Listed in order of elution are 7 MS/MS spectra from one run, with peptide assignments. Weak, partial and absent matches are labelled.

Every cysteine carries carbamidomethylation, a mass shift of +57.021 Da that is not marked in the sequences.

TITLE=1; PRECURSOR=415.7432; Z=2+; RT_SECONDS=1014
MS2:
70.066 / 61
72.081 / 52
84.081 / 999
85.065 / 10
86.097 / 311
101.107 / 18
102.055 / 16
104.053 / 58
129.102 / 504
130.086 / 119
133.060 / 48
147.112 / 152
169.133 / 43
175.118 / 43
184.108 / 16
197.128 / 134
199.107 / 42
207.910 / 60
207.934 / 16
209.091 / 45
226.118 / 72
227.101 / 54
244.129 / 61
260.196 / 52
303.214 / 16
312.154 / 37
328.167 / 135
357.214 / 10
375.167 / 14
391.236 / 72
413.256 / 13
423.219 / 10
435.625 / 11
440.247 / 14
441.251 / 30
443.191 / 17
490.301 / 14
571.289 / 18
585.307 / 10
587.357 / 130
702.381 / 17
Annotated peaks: y1 at 147.112, y2 at 260.196, y3 at 391.236, y4 at 490.301, y5 at 587.357, y6 at 702.381, b2 at 244.129, b4 at 440.247, b5 at 571.289, y1-H2O at 129.102, y1-NH3 at 130.086, b2-H2O at 226.118, b2-NH3 at 227.101, b4-NH3 at 423.219, a1 at 101.107, int(DPV) at 312.154, int(PVM) at 328.167, int(PVML) at 441.251, int(DPVM) at 443.191, immonium P at 70.066, immonium V at 72.081, immonium K-NH3 at 84.081, immonium L/I at 86.097, immonium M at 104.053
Candidate peptides:
- KDPVMLK (prob. 0.99)

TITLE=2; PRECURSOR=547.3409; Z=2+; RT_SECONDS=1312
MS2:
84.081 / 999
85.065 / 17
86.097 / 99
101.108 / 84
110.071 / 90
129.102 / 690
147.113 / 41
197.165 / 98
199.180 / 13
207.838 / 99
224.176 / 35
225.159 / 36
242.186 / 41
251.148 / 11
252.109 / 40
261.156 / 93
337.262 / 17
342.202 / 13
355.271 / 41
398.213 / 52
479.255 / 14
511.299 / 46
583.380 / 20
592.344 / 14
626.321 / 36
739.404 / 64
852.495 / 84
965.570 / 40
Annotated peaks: y1 at 147.113, y2 at 261.156, y3 at 398.213, y4 at 511.299, y5 at 626.321, y6 at 739.404, y7 at 852.495, y8 at 965.570, b2 at 242.186, b3 at 355.271, b5 at 583.380, y1-H2O at 129.102, b2-H2O at 224.176, b2-NH3 at 225.159, b3-H2O at 337.262, a1 at 101.108, int(ILD) at 342.202, immonium K-NH3 at 84.081, immonium L/I at 86.097, immonium H at 110.071
Candidate peptides:
- KLILDLHNK (prob. 0.99)

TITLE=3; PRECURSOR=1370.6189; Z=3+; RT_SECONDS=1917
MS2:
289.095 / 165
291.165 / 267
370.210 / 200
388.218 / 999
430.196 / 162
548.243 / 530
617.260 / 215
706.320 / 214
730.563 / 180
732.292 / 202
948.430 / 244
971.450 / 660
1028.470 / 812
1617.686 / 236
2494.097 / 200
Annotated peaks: y3 at 291.165, y4 at 388.218, y5 at 548.243, y7 at 706.320, y10 at 971.450, y11 at 1028.470, b4 at 430.196, b9 at 948.430, b14 at 1617.686, y4-H2O at 370.210, int(CQ) at 289.095, int(PGGNYQ) at 617.260
Candidate peptides:
- KADDGQAYVFCQYAPGGNYQDQSVYKQGPPASACPSGK (prob. 0.60)

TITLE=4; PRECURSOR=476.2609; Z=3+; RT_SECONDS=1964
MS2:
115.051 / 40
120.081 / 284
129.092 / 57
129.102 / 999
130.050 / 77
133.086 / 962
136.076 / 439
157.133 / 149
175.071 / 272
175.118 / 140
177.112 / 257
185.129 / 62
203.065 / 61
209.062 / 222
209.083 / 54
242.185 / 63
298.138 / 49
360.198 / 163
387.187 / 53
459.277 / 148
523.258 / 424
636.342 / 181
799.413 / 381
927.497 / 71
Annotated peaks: y1 at 175.118, y3 at 360.198, y4 at 523.258, y5 at 636.342, y6 at 799.413, y7 at 927.497, b2 at 203.065, b4 at 387.187, b3-H2O at 298.138, a2 at 175.071, immonium Y at 136.076
Candidate peptides:
- DSLALKYIYANR (prob. 0.99)

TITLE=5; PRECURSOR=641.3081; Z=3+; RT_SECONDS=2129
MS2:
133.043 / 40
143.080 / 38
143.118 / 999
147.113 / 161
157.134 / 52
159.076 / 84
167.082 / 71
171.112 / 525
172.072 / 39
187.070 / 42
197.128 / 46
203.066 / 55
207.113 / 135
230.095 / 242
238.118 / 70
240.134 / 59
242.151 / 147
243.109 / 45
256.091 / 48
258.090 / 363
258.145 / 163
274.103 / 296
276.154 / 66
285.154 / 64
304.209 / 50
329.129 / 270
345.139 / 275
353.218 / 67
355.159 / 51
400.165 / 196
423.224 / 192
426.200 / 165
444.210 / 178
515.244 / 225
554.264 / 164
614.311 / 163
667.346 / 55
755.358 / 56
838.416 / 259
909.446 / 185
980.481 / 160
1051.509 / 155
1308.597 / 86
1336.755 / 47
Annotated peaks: y1 at 147.113, y2 at 276.154, y3 at 423.224, y4 at 554.264, y5 at 667.346, y7 at 838.416, y8 at 909.446, y9 at 980.481, y10 at 1051.509, y12 at 1308.597, b2 at 171.112, b3 at 242.151, b5 at 444.210, b6 at 515.244, b7 at 614.311, y2-H2O at 258.145, b5-H2O at 426.200, a2 at 143.118, int(AA) at 143.080, int(AS) at 159.076, int(GN) at 172.072, int(DA) at 187.070, int(VP) at 197.128, int(SD) at 203.066, int(PC-CO) at 230.095, int(AGN) at 243.109, int(ASD-H2O) at 256.091, int(PC) at 258.090, int(ASD) at 274.103, int(GNL) at 285.154, int(PCA) at 329.129, int(ASDA) at 345.139, int(PCAA) at 400.165, immonium C(cam) at 133.043
Candidate peptides:
- AVASDAVPCAAAGNLMFEK (prob. 0.99)

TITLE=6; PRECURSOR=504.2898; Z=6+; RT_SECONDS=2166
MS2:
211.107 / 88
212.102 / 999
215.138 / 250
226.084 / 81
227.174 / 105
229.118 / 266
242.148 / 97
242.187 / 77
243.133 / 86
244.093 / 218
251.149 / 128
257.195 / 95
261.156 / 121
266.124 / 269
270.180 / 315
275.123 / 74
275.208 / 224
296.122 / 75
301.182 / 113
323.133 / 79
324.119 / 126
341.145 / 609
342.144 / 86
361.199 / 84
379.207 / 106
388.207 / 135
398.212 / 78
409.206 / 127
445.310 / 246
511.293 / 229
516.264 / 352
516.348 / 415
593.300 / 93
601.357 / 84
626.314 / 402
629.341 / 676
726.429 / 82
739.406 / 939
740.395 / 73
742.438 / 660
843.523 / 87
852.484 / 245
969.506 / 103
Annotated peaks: y2 at 275.208, y4 at 445.310, y5 at 516.348, y8 at 843.523, b2 at 251.149, b3 at 388.207, b4 at 516.264, b5 at 629.341, b6 at 742.438, y2-H2O at 257.195, y13-NH3²⁺ at 726.429, a5 at 601.357, int(LAG) at 242.148, int(PNE-H2O) at 323.133, int(PNE) at 341.145, int(HQL) at 379.207
Candidate peptides:
- LHHQLIPNEIEVEPRFPKDVLAGLKK (prob. 0.90)

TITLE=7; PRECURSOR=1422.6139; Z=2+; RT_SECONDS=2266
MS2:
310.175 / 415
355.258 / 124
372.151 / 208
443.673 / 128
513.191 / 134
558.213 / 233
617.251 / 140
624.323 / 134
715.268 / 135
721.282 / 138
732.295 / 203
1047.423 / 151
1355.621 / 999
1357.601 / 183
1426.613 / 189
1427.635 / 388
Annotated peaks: y2 at 310.175, y12 at 1355.621, b6 at 558.213, b7 at 721.282, int(QDQ) at 372.151
Candidate peptides:
- ADDGQAYVFCQYAPGGNYQDQSVYK (prob. 0.60)

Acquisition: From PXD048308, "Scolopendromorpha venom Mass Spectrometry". The sample: organism: Hemiscolopendra marginata; material: whole venom; extract: tryptic digest with spiked E. coli protein standards. The digest was prepared with trypsin. These spectra were measured on Q Exactive HF.